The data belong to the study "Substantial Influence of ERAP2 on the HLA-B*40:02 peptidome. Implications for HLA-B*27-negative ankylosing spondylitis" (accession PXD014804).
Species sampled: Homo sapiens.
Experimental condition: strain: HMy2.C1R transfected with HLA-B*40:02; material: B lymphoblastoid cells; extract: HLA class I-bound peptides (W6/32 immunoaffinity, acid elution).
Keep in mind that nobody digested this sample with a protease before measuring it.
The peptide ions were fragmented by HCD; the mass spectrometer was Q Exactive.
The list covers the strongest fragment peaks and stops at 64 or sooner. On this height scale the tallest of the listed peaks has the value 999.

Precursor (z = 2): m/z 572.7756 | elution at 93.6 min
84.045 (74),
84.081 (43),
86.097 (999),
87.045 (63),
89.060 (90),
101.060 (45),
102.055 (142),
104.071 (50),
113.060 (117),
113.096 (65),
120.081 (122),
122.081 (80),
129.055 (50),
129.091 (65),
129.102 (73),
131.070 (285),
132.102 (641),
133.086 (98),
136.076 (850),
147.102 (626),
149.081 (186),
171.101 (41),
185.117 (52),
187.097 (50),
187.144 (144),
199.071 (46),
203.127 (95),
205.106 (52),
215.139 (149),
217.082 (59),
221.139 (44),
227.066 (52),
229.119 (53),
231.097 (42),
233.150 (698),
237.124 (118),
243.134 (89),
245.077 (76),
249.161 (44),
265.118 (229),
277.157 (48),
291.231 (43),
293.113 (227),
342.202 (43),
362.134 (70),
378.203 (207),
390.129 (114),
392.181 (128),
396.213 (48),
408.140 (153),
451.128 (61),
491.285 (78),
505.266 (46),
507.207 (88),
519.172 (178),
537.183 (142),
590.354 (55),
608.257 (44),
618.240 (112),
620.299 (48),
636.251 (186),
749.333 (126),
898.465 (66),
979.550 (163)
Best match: EDYEVLYTI
Estimated confidence: 99%
PTMs: none; Monoisotopic mass: 1143.5336 Da; Error: +2.7 ppm; Backbone bonds with an ion: 7 of 8; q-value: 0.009; Source protein: Serine/threonine-protein kinase Nek2 (NEK2, P51955); Taxon: Homo sapiens; Precursor neutral mass: 1143.537 Da; Order taken from the database: E1-D2
Identified fragments:
84.045 (74) "immonium E-H2O",
84.081 (43) "unassigned",
86.097 (999) "immonium L/I",
87.045 (63) "unassigned",
89.060 (90) "unassigned",
101.060 (45) "unassigned",
102.055 (142) "a1",
104.071 (50) "unassigned",
113.060 (117) "unassigned",
113.096 (65) "unassigned",
120.081 (122) "unassigned",
122.081 (80) "unassigned",
129.055 (50) "unassigned",
129.091 (65) "unassigned",
129.102 (73) "unassigned",
131.070 (285) "unassigned",
132.102 (641) "y1",
133.086 (98) "unassigned",
136.076 (850) "immonium Y",
147.102 (626) "unassigned",
149.081 (186) "unassigned",
171.101 (41) "unassigned",
185.117 (52) "unassigned",
187.097 (50) "unassigned",
187.144 (144) "unassigned",
199.071 (46) "unassigned",
203.127 (95) "unassigned",
205.106 (52) "unassigned",
215.139 (149) "y2-H2O",
217.082 (59) "a2",
221.139 (44) "unassigned",
227.066 (52) "b2-H2O",
229.119 (53) "internal EV",
231.097 (42) "unassigned",
233.150 (698) "y2",
237.124 (118) "internal YT-CO",
243.134 (89) "unassigned",
245.077 (76) "b2",
249.161 (44) "internal LY-CO",
265.118 (229) "internal YT",
277.157 (48) "internal LY",
291.231 (43) "unassigned",
293.113 (227) "internal YE",
342.202 (43) "internal EVL",
362.134 (70) "unassigned",
378.203 (207) "y3-H2O",
390.129 (114) "b3-H2O",
392.181 (128) "internal YEV",
396.213 (48) "y3",
408.140 (153) "b3",
451.128 (61) "unassigned",
491.285 (78) "y4-H2O",
505.266 (46) "internal YEVL",
507.207 (88) "internal DYEV",
519.172 (178) "b4-H2O",
537.183 (142) "b4",
590.354 (55) "y5-H2O",
608.257 (44) "a5",
618.240 (112) "b5-H2O",
620.299 (48) "unassigned",
636.251 (186) "b5",
749.333 (126) "b6",
898.465 (66) "unassigned",
979.550 (163) "unassigned"